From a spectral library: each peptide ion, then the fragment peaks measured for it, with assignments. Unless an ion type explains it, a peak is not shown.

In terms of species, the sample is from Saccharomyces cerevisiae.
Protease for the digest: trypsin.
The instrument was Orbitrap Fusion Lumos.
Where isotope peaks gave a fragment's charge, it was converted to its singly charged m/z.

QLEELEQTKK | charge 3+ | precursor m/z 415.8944
  m/z 482.226, rel 100, label b_4-H2O
  m/z 633.358, rel 74, label y_5
  m/z 746.444, rel 74, label y_6
  m/z 615.346, rel 73, label y_5-H2O
  m/z 487.252, rel 63, label internal-EQTK
  m/z 986.518, rel 62, label y_8-H2O
  m/z 857.473, rel 55, label y_7-H2O
  m/z 504.315, rel 48, label y_4
  m/z 376.256, rel 40, label y_3
  m/z 487.290, rel 40, label y_4-NH3
  m/z 595.309, rel 39, label b_5-H2O
  m/z 353.183, rel 36, label b_3-H2O
  m/z 242.150, rel 32, label b_2
  m/z 486.306, rel 31, label y_4-H2O
  m/z 224.140, rel 31, label b_2-H2O
  m/z 225.124, rel 30, label b_2-NH3
  m/z 354.167, rel 29, label b_3-NH3
ID confidence: 0.98

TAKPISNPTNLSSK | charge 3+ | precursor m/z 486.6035
  m/z 746.406, rel 100, label y_7
  m/z 548.305, rel 26, label y_5
  m/z 649.353, rel 26, label y_6
  m/z 183.149, rel 16, label internal-PI-CO
  m/z 321.177, rel 15, label y_3
  m/z 728.393, rel 15, label y_7-H2O
  m/z 712.400, rel 14, label b_7
  m/z 598.357, rel 13, label b_6
  m/z 580.346, rel 13, label b_6-H2O
  m/z 234.145, rel 9, label y_2
  m/z 929.470, rel 7, label y_9-H2O
  m/z 434.261, rel 7, label y_4
  m/z 511.325, rel 6, label b_5
  m/z 412.219, rel 6, label internal-PISN
  m/z 313.151, rel 6, label internal-NPT
  m/z 1285.714, rel 6, label y_12
  m/z 211.144, rel 5, label internal-PI
  m/z 200.139, rel 5, label internal-AK
  m/z 398.241, rel 5, label b_4
  m/z 199.108, rel 4, label internal-PT
  m/z 201.123, rel 4, label internal-IS
  m/z 301.187, rel 4, label b_3
ID confidence: 0.99

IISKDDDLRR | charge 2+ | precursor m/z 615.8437
  m/z 1230.682, rel 100, label parent
  m/z 1004.513, rel 9, label y_8
  m/z 199.180, rel 4, label a_2
  m/z 1056.570, rel 4, label b_9
  m/z 674.359, rel 3, label y_5
  m/z 444.305, rel 3, label y_3
  m/z 987.495, rel 3, label y_8-NH3
  m/z 672.360, rel 3, label b_6
  m/z 606.842, rel 2, label parent-H2O²⁺
  m/z 494.249, rel 2, label y_8-NH3²⁺
  m/z 559.298, rel 2, label y_9²⁺
  m/z 787.384, rel 2, label b_7
  m/z 557.330, rel 1, label b_5
  m/z 337.682, rel 1, label y_5²⁺
  m/z 493.754, rel 1, label y_8-H2O²⁺
  m/z 459.245, rel 1, label y_7²⁺
ID confidence: 0.99

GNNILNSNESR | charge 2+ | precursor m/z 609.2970
  m/z 819.396, rel 100, label y_7
  m/z 706.312, rel 49, label y_6
  m/z 286.115, rel 20, label b_3
  m/z 932.480, rel 17, label y_8
  m/z 592.270, rel 15, label y_5
  m/z 262.151, rel 9, label y_2
  m/z 269.088, rel 8, label b_3-NH3
  m/z 371.204, rel 8, label a_4
  m/z 1046.522, rel 7, label y_9
  m/z 200.140, rel 7, label internal-NI-CO
  m/z 802.371, rel 6, label y_7-NH3
  m/z 399.199, rel 6, label b_4
  m/z 258.120, rel 6, label a_3
  m/z 689.286, rel 5, label y_6-NH3
  m/z 505.237, rel 3, label y_4
  m/z 228.134, rel 3, label internal-NI
  m/z 382.174, rel 3, label b_4-NH3
  m/z 801.387, rel 2, label y_7-H2O
  m/z 268.104, rel 2, label b_3-H2O
  m/z 495.256, rel 2, label b_5-NH3
  m/z 391.195, rel 2, label y_3
  m/z 688.302, rel 2, label y_6-H2O
  m/z 381.193, rel 2, label b_4-H2O
  m/z 1029.499, rel 1, label y_9-NH3
  m/z 915.457, rel 1, label y_8-NH3
  m/z 245.124, rel 1, label y_2-NH3
ID confidence: 0.99

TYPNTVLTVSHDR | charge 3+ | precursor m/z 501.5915
  m/z 237.124, rel 100, label a_2
  m/z 827.438, rel 80, label y_7
  m/z 714.355, rel 52, label y_6
  m/z 514.238, rel 36, label y_4
  m/z 1027.554, rel 33, label y_9
  m/z 1238.652, rel 29, label y_11
  m/z 926.507, rel 27, label y_8
  m/z 313.153, rel 24, label internal-PNT
  m/z 1141.597, rel 23, label y_10
  m/z 212.103, rel 21, label internal-PN
  m/z 613.307, rel 19, label y_5
  m/z 295.141, rel 11, label internal-PNT-H2O
  m/z 412.220, rel 9, label internal-PNTV
  m/z 265.119, rel 8, label b_2
  m/z 427.206, rel 6, label y_3
  m/z 1221.632, rel 5, label y_11-NH3
  m/z 610.824, rel 5, label y_11-H2O²⁺
  m/z 216.098, rel 5, label internal-NT
  m/z 184.108, rel 5, label internal-PN-CO
  m/z 1009.547, rel 5, label y_9-H2O
ID confidence: 0.99

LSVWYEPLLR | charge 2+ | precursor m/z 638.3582
  m/z 976.527, rel 100, label y_7
  m/z 790.447, rel 87, label y_6
  m/z 498.341, rel 29, label y_4
  m/z 627.384, rel 27, label y_5
  m/z 282.182, rel 21, label b_3-H2O
  m/z 1162.626, rel 19, label y_9
  m/z 1075.597, rel 15, label y_8
  m/z 201.124, rel 15, label b_2
  m/z 258.161, rel 7, label internal-VW-CO
  m/z 183.149, rel 7, label internal-PL-CO
  m/z 183.113, rel 6, label b_2-H2O
  m/z 286.155, rel 6, label internal-VW
  m/z 211.145, rel 5, label internal-PL
  m/z 481.314, rel 4, label y_4-NH3
ID confidence: 0.99